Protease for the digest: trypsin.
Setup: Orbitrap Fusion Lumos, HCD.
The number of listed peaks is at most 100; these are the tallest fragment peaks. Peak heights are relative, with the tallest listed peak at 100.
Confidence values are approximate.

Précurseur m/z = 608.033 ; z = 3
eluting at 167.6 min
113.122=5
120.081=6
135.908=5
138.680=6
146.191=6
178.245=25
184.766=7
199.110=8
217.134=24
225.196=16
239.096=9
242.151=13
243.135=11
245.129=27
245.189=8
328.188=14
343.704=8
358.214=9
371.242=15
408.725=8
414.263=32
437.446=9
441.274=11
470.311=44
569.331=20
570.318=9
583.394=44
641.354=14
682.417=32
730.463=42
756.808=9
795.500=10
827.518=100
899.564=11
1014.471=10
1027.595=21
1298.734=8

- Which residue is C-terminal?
  Arginine, R.

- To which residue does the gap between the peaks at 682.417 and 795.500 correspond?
  The residue mass of leucine or isoleucine (L/I) is 113.084, which matches the gap of 113.083.

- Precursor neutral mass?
  1821.077 Da = 3 × (m/z − 1.00728).

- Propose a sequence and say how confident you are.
  IQLDVILEAPFIVVPR
Probability: 99%

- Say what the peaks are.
  827.518 is y7, 470.311 is y4, 583.394 is y5, 730.463 is y6, 682.417 is b6, 414.263 is y7²⁺, 245.129 is internal PF, 217.134 is internal PF-CO, 1027.595 is y9, 569.331 is b5, 371.242 is y3, 328.188 is internal LDV, 242.151 is b2, 441.274 is internal LDVI, 243.135 is internal LE, 795.500 is b7, 358.214 is internal PFI, 120.081 is imm. F

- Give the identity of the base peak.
  The peak at m/z 827.518 is the ion y7, which here means the last 7 residues (PFIVVPR), charge 1+.

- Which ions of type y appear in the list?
  y3, y4, y5, y6, y7 and y9.

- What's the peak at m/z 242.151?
  The peak at m/z 242.151 comes from b2, that is, the first 2 residues (IQ), charge 1+.

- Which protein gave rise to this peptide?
  Vacuolar protein sorting-associated protein 13 (vps-13a, Q94010), residues 1204 to 1219.